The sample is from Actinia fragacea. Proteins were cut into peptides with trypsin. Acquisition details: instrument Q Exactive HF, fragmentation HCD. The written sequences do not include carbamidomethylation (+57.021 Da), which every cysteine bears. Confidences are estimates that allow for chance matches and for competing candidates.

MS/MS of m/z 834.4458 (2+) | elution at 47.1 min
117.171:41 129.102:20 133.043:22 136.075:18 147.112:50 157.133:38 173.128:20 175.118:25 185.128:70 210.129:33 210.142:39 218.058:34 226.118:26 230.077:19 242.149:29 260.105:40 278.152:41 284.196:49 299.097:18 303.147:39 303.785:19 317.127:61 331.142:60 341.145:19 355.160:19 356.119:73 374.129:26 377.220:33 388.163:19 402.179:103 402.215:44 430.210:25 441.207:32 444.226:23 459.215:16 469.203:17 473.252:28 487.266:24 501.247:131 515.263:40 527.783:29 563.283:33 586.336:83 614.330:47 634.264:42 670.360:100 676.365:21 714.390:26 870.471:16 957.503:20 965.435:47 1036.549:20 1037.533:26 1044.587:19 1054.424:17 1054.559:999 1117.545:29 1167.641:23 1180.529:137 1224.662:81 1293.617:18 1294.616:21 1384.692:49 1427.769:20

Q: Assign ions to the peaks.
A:
- imm C(cam), 133.043
- a2, 157.133
- y1, 175.118
- b2, 185.128
- int CG, 218.058
- int VC, 260.105
- b3, 284.196
- int VCG, 317.127
- int CGI, 331.142
- int IVCG, 430.210
- b4, 444.226
- a5, 473.252
- b5, 501.247
- y10++, 527.783
- a6, 586.336
- b6, 614.330
- y6, 670.360
- y8, 870.471
- y9, 957.503
- y10-H2O, 1036.549
- y10-NH3, 1037.533
- y10, 1054.559
- y11, 1167.641
- y12, 1224.662
- y13, 1384.692

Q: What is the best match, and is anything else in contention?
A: AIVCGIPSSLPAQAQR, probability 0.99
Probably mixed in: DGGGSISQCELGEVMK, charge 2, m/z 833.87; its peaks: y1 147.112, b3 230.077, y2 278.152, b5 374.129, y3 377.220, y5 563.283, y6 676.365, y8 965.435, y10 1180.529, y11 1293.617